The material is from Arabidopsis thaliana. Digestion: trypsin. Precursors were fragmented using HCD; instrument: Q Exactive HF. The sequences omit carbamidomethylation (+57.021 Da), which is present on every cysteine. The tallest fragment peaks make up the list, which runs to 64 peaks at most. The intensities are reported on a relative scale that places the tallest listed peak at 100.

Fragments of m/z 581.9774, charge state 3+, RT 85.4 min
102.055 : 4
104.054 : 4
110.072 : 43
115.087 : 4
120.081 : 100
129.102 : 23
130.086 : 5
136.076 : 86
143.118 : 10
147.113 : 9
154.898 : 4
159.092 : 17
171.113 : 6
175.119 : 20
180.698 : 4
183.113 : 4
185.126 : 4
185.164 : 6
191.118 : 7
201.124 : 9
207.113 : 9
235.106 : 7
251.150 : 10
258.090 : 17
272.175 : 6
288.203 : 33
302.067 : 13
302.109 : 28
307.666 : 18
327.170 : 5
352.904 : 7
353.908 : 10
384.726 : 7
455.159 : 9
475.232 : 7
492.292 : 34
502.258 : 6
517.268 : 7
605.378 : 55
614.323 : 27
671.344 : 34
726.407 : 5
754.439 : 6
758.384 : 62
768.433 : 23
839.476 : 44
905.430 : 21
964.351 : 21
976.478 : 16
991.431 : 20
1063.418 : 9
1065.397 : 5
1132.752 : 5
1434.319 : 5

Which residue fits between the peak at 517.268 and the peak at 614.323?
The gap amounts to 97.055; the matching residue is proline (P) at residue mass 97.053.

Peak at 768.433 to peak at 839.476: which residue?
A difference of 71.043 is observed; it matches alanine (A), residue mass 71.037.

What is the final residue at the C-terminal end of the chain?
R = arginine.

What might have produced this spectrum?
HLIQLYAFSGPNDLR
Probability correct: 0.99

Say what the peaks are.
175.119,y1
288.203,y2
517.268,y4
614.323,y5
307.666,y5^2+
671.344,y6
758.384,y7
905.430,y8
976.478,y9
251.150,b2
492.292,b4
605.378,b5
768.433,b6
384.726,b6^2+
839.476,b7
327.170,y6-H2O^2+
207.113,internal YA-CO
235.106,internal YA
110.072,immonium H
120.081,immonium F
136.076,immonium Y